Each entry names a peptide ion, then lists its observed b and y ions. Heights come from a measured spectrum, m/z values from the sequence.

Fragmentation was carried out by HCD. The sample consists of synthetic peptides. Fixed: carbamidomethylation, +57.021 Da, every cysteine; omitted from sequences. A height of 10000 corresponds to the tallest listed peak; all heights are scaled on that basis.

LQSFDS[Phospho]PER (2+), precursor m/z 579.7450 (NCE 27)
175.119 = 600 (y1)
242.150 = 4900 (b2)
304.162 = 100 (y2)
329.182 = 700 (b3)
401.214 = 1700 (y3)
415.658 = 200 (y6²⁺)
476.250 = 100 (b4)
523.203 = 600 (y8²⁺)
568.213 = 800 (y4)
683.240 = 800 (y5)
830.308 = 1300 (y6)
917.340 = 10000 (y7)

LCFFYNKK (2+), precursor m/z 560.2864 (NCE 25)
147.113 = 600 (y1)
274.122 = 5400 (b2)
275.208 = 400 (y2)
389.251 = 500 (y3)
421.190 = 900 (b3)
423.729 = 400 (y6²⁺)
503.744 = 6099 (y7²⁺)
552.314 = 1300 (y4)
568.259 = 200 (b4)
699.382 = 2600 (y5)
731.322 = 100 (b5)
845.365 = 100 (b6)
846.451 = 10000 (y6)
973.460 = 100 (b7)
1006.482 = 1801 (y7)

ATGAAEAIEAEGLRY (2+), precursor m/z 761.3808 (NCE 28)
173.092 = 1000 (b2)
182.081 = 2600 (y1)
230.114 = 2300 (b3)
301.151 = 4199 (b4)
338.182 = 1801 (y2)
372.188 = 2200 (b5)
451.266 = 500 (y3)
501.230 = 2200 (b6)
508.288 = 2800 (y4)
572.267 = 2400 (b7)
637.330 = 2400 (y5)
675.338 = 700 (y13²⁺)
685.352 = 1100 (b8)
708.367 = 4700 (y6)
814.394 = 600 (b9)
837.410 = 10000 (y7)
950.494 = 7598 (y8)
1021.531 = 8599 (y9)
1150.574 = 5200 (y10)
1221.611 = 4900 (y11)
1349.670 = 1801 (y13)

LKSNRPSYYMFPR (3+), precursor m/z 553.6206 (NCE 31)
175.119 = 300 (y1)
242.186 = 300 (b2)
272.172 = 200 (y2)
419.240 = 200 (y3)
550.281 = 400 (y4)
665.822 = 500 (y10²⁺)
709.338 = 10000 (y11²⁺)
713.344 = 300 (y5)
773.385 = 2100 (y12²⁺)
1060.492 = 400 (y8)

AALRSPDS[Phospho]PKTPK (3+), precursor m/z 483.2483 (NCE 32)
143.081 = 4199 (b2)
147.113 = 5898 (y1)
206.637 = 600 (b4²⁺)
244.166 = 10000 (y2)
256.166 = 400 (b3)
285.684 = 7402 (y5²⁺)
345.213 = 3799 (y3)
356.193 = 700 (b7²⁺)
412.267 = 1801 (b4)
473.308 = 1200 (y4)
475.223 = 900 (y8²⁺)
499.299 = 3601 (b5)
552.266 = 1100 (b10²⁺)
570.361 = 1700 (y5)
596.352 = 1400 (b6)
596.790 = 600 (y10²⁺)
602.790 = 2800 (b11²⁺)
651.316 = 1200 (b12²⁺)
653.332 = 2600 (y11²⁺)
688.850 = 2600 (y12²⁺)
711.378 = 4800 (b7)
737.359 = 600 (y6)

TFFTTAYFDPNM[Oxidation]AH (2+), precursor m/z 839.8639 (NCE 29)
156.077 = 1000 (y1)
227.114 = 500 (y2)
249.123 = 7798 (b2)
374.149 = 600 (y3)
396.192 = 2100 (b3)
488.192 = 500 (y4)
497.239 = 700 (b4)
505.705 = 100 (y8²⁺)
585.245 = 10000 (y5)
669.324 = 400 (b6)
700.272 = 2700 (y6)
832.388 = 100 (b7)
847.340 = 3201 (y7)
1010.404 = 3899 (y8)
1081.441 = 2300 (y9)
1182.488 = 1899 (y10)
1283.536 = 1300 (y11)
1430.604 = 700 (y12)